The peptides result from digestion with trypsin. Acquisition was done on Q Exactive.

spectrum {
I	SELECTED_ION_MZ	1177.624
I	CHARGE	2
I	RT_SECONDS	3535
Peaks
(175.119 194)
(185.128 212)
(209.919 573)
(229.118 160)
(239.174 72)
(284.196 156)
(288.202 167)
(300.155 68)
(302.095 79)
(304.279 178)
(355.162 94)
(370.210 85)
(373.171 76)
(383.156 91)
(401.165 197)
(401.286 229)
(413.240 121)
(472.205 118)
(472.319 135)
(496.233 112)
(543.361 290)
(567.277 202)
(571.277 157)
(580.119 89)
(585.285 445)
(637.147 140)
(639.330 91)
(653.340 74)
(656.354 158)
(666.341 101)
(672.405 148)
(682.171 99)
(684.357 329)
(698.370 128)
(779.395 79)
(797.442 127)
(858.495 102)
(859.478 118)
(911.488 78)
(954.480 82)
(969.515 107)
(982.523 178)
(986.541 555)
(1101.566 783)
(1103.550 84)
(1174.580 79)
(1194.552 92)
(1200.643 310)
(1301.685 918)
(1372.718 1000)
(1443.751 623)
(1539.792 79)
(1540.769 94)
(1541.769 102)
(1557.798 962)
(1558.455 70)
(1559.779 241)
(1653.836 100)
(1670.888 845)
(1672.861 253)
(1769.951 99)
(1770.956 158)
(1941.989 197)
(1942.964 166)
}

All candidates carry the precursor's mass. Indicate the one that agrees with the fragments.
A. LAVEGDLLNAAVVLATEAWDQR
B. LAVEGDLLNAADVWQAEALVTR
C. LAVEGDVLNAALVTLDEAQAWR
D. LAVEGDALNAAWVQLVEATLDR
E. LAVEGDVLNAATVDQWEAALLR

Answer E: LAVEGDVLNAATVDQWEAALLR. Matched b and y ions: 8 for A, 8 for B, 17 for C, 8 for D and 26 for E.

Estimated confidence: firm
Identified fragments:
175.119,y1
185.128,b2
229.118,int(VE)
284.196,b3
288.202,y2
300.155,int(AVE)
370.210,int(LNAA)
401.165,int(VEGD)
401.286,y3
413.240,b4
472.319,y4
543.361,y5
567.277,b6-H2O
585.285,b6
666.341,b7-H2O
672.405,y6
684.357,b7
779.395,y14^2+
797.442,b8
858.495,y7
911.488,b9
969.515,y8-NH3
982.523,b10
986.541,y8
1101.566,y9
1200.643,y10
1301.685,y11
1372.718,y12
1443.751,y13
1539.792,y14-H2O
1540.769,y14-NH3
1541.769,y14-NH3 M+1
1557.798,y14
1653.836,y15-NH3
1670.888,y15
1769.951,y16
1770.956,y16 M+1
1941.989,y18